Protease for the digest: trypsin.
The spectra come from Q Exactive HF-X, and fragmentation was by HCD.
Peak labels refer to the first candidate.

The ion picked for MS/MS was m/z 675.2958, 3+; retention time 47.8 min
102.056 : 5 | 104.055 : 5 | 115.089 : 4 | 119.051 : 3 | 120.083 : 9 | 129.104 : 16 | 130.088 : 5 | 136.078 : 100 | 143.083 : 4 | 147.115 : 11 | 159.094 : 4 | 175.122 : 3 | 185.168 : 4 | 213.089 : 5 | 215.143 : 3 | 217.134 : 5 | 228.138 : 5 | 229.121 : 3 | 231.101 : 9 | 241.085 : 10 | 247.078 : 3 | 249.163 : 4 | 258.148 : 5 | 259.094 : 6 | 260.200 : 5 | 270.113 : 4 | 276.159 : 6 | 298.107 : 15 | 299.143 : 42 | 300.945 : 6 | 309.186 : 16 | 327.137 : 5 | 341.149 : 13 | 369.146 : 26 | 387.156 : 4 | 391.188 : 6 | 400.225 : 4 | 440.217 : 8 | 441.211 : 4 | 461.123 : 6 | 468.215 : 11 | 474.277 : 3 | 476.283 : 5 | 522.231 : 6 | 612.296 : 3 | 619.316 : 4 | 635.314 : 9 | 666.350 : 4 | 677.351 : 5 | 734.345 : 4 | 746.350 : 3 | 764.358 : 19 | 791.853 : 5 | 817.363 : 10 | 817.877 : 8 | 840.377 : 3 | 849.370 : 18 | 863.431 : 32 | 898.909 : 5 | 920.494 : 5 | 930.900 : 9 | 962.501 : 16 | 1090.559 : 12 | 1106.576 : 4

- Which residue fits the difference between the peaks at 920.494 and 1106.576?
  Difference 186.082, in line with tryptophan (W) (residue mass 186.079).

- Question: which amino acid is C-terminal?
  Lysine, symbol K.

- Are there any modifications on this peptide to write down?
  Yes. The peptide carries the following: oxidation on M14.

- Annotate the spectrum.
  136.078	imm. Y
299.143	a2+
849.370	y14++
129.104	y1-H2O+
147.115	y1+
930.900	y15++
461.123	internal DDDD
791.853	y13++
327.137	b2+
920.494	y8+
130.088	y1-NH3+
260.200	y2+
898.909	y15-CH4SO++
104.055	imm. M
1106.576	y9+
159.094	imm. W
734.345	y12++
619.316	y10++
840.377	y14-H2O++

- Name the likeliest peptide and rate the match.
  YYDDDDMWDKAQAM(+15.99)LK
Est. probability: 99%
Other contenders: none in contention
Probably mixed in: EEGAVVELMDEK (2+), giving b2+ 259.094, y2+ 276.159, b4+ 387.156, y3+ 391.188, y4+ 522.231, y5+ 635.314, y6+ 764.358, y7+ 863.431, y8+ 962.501, y10+ 1090.559